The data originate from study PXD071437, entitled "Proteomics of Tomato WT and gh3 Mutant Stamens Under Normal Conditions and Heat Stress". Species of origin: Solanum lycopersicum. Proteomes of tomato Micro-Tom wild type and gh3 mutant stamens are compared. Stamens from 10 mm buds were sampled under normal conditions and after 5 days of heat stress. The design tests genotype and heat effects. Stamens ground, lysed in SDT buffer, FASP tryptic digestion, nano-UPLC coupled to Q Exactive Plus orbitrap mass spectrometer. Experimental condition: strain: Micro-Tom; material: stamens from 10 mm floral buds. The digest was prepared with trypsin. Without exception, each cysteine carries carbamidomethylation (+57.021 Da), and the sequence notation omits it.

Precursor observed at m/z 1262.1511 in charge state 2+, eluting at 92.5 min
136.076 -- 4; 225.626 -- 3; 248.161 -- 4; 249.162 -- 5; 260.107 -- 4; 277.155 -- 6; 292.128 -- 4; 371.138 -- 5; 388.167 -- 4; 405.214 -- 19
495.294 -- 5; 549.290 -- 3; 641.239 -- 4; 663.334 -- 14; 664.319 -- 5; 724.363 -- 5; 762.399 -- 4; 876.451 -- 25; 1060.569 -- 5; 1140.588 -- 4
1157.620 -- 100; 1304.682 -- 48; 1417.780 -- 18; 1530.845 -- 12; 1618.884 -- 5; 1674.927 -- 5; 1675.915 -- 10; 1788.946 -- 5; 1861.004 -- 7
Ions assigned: y2 (248.161) | y5 (549.290) | y6 (663.334) | y7 (762.399) | y8 (876.451) | y10 (1060.569) | y11 (1157.620) | y12 (1304.682) | y13 (1417.780) | y14 (1530.845) | y16 (1674.927) | y17 (1788.946) | b2 (277.155) | b3 (405.214) | b5 (664.319) | b17 (1861.004) | y11-NH3 (1140.588) | a2 (249.162) | int. QM (260.107) | int. YQ (292.128) | int. QMQ (388.167) | int. PAINV (495.294) | Y immonium (136.076)
Leading candidate: LYQMQANGSLLFPAINVNDSVTK
Probability: 99%
Competing matches: none
Modified residues: none
Precursor error: +1.5 ppm
Share of listed intensity explained: 90%
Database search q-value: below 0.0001
Protein's organism: Solanum lycopersicum
Residues whose order the peaks leave open: L1-Y2, M4-Q5, G8-S9, A14-I15, D19-V21, T22-K23